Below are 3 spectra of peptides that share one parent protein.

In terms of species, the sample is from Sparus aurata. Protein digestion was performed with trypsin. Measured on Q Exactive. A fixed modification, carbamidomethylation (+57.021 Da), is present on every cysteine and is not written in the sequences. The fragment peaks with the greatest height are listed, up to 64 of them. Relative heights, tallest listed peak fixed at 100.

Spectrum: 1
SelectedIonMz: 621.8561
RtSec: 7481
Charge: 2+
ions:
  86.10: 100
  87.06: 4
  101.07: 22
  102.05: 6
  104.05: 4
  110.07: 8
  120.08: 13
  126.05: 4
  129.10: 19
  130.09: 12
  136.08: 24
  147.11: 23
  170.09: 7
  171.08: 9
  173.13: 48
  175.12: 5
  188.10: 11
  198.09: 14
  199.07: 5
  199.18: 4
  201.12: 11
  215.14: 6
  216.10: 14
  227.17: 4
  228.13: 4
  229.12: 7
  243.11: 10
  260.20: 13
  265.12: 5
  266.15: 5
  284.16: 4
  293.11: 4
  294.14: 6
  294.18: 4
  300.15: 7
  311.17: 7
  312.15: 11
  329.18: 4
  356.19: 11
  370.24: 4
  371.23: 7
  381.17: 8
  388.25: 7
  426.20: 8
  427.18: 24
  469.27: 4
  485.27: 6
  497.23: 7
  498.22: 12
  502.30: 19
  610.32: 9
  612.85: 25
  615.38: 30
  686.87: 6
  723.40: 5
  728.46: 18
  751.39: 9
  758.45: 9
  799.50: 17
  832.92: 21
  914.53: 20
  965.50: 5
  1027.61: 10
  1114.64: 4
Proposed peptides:
1. QSLDALLNQLK: high, 99%
Peak annotations:
y1: 147.11
y2: 260.20
y3: 388.25
y4: 502.30
y5: 615.38
y6: 728.46
y7: 799.50
y8: 914.53
y9: 1027.61
y10: 1114.64
b2: 216.10
b3: 329.18
y1-H2O: 129.10
y1-NH3: 130.09
y3-H2O: 370.24
y3-NH3: 371.23
y4-NH3: 485.27
b2-H2O: 198.09
b2-NH3: 199.07
b3-H2O: 311.17
b3-NH3: 312.15
b4-H2O: 426.20
b4-NH3: 427.18
b5-H2O: 497.23
b5-NH3: 498.22
b6-H2O: 610.32
b7-H2O: 723.40
b9-H2O: 965.50
a1: 101.07
a2: 188.10
prec-H2O²⁺: 612.85
SL-CO internal: 173.13
LL-CO internal: 199.18
SL internal: 201.12
LL internal: 227.17
LN internal: 228.13
LD internal: 229.12
NQ internal: 243.11
LDA internal: 300.15
LNQ internal: 356.19
LLNQ internal: 469.27
imm(L/I): 86.10
imm(N): 87.06

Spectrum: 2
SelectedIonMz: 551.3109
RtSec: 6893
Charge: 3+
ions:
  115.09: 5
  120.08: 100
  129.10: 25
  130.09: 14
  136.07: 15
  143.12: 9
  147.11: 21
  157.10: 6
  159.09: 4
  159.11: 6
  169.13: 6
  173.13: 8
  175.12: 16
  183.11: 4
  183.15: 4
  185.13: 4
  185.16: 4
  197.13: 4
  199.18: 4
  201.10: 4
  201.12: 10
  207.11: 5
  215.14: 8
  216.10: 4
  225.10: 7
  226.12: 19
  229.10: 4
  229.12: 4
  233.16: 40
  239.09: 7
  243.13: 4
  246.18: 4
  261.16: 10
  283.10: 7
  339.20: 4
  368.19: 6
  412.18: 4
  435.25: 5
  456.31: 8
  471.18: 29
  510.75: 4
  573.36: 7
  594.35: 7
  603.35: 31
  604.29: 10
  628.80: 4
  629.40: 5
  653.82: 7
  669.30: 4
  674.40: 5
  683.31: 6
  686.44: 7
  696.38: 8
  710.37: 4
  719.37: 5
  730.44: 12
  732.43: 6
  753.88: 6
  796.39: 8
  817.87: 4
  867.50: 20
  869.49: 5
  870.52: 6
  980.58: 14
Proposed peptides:
1. FLADPQLHTILVER: high, 99%
Peak annotations:
y1: 175.12
y5: 629.40
y6: 730.44
y7: 867.50
y8: 980.58
y10²⁺: 603.35
y12²⁺: 696.38
b2: 261.16
y10-H2O²⁺: 594.35
a2: 233.16
LA internal: 185.13
TI-H2O internal: 197.13
VE-CO internal: 201.12
TI internal: 215.14
PQ internal: 226.12
VE internal: 229.12
PQL internal: 339.20
ADPQ internal: 412.18
imm(F): 120.08

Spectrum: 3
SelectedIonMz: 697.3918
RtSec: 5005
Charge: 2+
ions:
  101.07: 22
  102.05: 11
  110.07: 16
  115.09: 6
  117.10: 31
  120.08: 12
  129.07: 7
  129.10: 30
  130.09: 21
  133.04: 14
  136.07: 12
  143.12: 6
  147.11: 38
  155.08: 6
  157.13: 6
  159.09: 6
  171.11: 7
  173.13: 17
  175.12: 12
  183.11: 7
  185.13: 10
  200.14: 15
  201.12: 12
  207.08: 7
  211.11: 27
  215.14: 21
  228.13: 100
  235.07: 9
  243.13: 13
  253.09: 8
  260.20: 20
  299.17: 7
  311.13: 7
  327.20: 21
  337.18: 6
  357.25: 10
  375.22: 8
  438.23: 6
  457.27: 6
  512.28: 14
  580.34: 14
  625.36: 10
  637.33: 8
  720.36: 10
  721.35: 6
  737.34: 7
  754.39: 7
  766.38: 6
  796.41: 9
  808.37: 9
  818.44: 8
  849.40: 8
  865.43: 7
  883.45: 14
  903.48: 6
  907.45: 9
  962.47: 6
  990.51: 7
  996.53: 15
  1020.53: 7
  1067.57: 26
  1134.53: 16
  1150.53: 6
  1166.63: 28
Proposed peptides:
1. VQVALEELHDLK: fairly high, 90%
Peak annotations:
y1: 147.11
y2: 260.20
y3: 375.22
y4: 512.28
y5: 625.36
y7: 883.45
y8: 996.53
y9: 1067.57
y10: 1166.63
b2: 228.13
b3: 327.20
y1-H2O: 129.10
y1-NH3: 130.09
b2-NH3: 211.11
a2: 200.14
VA-CO internal: 143.12
AL-CO internal: 157.13
VA internal: 171.11
AL internal: 185.13
LE-CO internal: 215.14
LE internal: 243.13
HD internal: 253.09
QVA internal: 299.17
imm(Q): 101.07
imm(E): 102.05
imm(H): 110.07

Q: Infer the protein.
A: Cytoplasmic dynein 1 heavy chain 1 (DYNC1H1, A0A671V6I0).